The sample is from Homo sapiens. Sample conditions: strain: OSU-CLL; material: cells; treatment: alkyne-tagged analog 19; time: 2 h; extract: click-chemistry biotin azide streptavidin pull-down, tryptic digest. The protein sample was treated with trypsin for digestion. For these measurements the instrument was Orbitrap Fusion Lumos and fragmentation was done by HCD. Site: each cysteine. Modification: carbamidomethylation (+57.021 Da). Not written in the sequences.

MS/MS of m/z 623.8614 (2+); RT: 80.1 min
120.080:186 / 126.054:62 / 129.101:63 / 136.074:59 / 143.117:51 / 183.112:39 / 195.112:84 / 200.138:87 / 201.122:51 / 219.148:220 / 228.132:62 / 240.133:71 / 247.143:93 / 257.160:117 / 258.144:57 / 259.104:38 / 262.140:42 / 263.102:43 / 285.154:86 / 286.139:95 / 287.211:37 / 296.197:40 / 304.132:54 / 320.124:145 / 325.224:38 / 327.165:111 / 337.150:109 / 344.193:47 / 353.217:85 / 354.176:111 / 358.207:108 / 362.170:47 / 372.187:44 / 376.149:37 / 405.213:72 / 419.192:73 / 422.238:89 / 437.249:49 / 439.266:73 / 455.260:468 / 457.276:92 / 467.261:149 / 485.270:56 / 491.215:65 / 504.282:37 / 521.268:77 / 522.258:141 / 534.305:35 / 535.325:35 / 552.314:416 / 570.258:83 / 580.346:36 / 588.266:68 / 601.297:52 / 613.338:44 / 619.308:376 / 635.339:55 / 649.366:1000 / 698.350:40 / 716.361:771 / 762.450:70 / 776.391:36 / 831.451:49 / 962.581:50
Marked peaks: 358.21 = y4, 455.26 = y5 +P, 552.31 = y6 +P, 649.37 = y7 +P, 762.45 = y8 +L, 285.15 = b4, 372.19 = b5 +S, 485.27 = b6 +L, 129.10 = y1-H2O, 354.18 = b5-H2O, 467.26 = b6-H2O, 580.35 = b7-H2O, 257.16 = a4, 344.19 = a5, 457.28 = a6, 228.13 = GGL internal, 240.13 = GLS-H2O internal, 258.14 = GLS internal
ID: GGGLSLLPPPPGGK
Certainty: almost certain, 99%
Elemental formula: C57H95N15O16; Mass error: +0.1 ppm; Matched intensity: 42%; Cleavages seen: 7 of 13; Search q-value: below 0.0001; Protein: Adaptin ear-binding coat-associated protein 1 (NECAP1, Q8NC96); Residues: 181-194; Neutral mass: 1245.708 Da; Order not shown by the fragments: G1-L4, P11-K14